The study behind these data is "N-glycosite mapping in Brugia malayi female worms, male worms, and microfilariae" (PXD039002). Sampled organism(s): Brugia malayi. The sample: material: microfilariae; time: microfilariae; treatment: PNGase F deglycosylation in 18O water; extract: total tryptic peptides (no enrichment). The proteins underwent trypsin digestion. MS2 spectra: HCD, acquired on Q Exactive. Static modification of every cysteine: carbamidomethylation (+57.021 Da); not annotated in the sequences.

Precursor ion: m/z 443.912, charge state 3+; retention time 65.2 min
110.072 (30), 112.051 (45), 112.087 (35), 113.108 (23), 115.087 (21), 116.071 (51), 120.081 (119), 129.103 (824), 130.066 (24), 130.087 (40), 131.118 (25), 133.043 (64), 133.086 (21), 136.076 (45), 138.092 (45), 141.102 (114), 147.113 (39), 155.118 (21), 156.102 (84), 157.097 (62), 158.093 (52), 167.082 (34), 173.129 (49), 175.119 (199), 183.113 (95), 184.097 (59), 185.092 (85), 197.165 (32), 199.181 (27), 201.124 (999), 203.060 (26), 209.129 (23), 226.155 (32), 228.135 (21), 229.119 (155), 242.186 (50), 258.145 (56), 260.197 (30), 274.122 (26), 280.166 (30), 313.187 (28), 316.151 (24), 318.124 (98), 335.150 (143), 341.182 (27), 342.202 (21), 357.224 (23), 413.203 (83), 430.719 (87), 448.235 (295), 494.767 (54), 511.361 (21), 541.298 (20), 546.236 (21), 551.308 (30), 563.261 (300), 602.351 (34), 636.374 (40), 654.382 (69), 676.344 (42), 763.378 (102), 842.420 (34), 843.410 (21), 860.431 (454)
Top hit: DLIKPSIDLCR
Estimated probability: 0.99
Modifications: only the fixed ones; Chemical formula: C57H100N16O18S; Theoretical neutral mass: 1328.7122 Da; Share of listed intensity explained: 64%; Neutral mass: 1328.714 Da; Stretches of unproven order: D1-L2
Explained peaks: {"y1": 175.119, "y2": 335.150, "y3": 448.235, "y4": 563.261, "y5": 676.344, "y6": 763.378, "y7": 860.431, "y7++": 430.719, "y8++": 494.767, "y9++": 551.308, "b2": 229.119, "b3": 342.202, "b6": 654.382, "y1-NH3": 158.093, "y2-NH3": 318.124, "y4-NH3": 546.236, "y7-H2O": 842.420, "y7-NH3": 843.410, "b6-H2O": 636.374, "a2": 201.124, "int PS-CO": 157.097, "int PS-H2O": 167.082, "int PS": 185.092, "int KP": 226.155, "int IK": 242.186, "int LC": 274.122, "int KPS": 313.187, "int SID": 316.151, "int PSID": 413.203, "immonium R-NH3": 112.087, "immonium C(cam)": 133.043}